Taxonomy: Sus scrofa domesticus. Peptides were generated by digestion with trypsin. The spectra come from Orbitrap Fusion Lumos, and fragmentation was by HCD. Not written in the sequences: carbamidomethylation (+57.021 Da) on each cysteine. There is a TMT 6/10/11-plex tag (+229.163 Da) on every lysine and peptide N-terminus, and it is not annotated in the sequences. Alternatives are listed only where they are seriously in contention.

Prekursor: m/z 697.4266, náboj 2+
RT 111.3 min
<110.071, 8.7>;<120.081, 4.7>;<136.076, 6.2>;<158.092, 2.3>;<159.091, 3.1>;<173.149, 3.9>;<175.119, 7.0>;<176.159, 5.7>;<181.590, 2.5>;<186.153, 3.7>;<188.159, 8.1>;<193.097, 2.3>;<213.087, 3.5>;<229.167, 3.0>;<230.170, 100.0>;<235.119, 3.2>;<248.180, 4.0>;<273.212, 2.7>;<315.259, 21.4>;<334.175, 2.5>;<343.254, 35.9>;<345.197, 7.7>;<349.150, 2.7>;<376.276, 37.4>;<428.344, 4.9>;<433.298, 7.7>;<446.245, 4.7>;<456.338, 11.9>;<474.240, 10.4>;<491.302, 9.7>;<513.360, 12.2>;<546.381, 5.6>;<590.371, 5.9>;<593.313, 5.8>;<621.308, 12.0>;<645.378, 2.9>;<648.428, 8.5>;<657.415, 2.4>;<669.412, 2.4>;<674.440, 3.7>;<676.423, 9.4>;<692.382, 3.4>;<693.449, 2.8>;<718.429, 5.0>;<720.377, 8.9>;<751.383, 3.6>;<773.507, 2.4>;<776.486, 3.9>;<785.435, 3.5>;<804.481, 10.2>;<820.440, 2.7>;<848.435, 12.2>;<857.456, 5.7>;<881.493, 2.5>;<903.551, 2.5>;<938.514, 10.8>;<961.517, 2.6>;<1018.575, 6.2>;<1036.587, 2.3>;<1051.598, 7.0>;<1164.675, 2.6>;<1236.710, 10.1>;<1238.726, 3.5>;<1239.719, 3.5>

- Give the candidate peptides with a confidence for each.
  LIGYQVDK (very strong)

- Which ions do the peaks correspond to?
  376.276  y1 +K
491.302  y2 +D
590.371  y3 +V
718.429  y4 +Q
881.493  y5 +Y
938.514  y6 +G
1051.598  y7 +I
343.254  b1 +L
456.338  b2 +I
513.360  b3 +G
676.423  b4 +Y
804.481  b5 +Q
903.551  b6 +V
1018.575  b7 +D
315.259  a1
428.344  a2
648.428  a4
776.486  a5
334.175  IGY internal
349.150  GYQ internal
136.076  Y immonium
230.170  intact tag
Further peaks fit a co-eluting peptide: DEFVQIGK, 2+, precursor 697.41. Ions: y2 433.298, b2 474.240, y3 546.381, b3 621.308, y4 674.440, b4 720.377, y5 773.507, b5 848.435, b6 961.517